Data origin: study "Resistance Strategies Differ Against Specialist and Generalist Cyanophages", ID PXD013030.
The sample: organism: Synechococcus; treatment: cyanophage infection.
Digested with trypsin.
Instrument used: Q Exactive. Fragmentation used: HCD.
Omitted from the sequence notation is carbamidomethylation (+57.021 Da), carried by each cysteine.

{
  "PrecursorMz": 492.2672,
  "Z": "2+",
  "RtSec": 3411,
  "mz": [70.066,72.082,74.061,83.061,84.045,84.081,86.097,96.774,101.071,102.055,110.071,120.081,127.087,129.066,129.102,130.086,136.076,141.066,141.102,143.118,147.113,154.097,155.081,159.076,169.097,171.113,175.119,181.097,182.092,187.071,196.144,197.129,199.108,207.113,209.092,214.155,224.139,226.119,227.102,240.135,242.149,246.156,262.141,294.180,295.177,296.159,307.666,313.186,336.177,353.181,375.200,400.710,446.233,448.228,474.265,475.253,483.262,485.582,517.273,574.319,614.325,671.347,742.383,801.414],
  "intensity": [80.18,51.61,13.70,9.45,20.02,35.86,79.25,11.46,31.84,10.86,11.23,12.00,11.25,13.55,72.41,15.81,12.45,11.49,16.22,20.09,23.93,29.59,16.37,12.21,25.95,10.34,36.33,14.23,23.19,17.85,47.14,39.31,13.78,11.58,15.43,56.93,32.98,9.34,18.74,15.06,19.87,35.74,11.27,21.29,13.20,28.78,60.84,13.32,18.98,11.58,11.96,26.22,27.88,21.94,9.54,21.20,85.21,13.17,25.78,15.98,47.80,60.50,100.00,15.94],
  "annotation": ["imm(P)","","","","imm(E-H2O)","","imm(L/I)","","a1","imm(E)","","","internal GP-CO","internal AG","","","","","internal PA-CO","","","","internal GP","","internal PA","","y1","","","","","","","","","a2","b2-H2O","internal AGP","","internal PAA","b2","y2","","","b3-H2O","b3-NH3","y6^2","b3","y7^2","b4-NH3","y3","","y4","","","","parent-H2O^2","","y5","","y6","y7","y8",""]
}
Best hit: QLAGPAAEAR [near certain]
Chemical formula: C41H70N14O14
Theoretical neutral mass: 982.5196 Da
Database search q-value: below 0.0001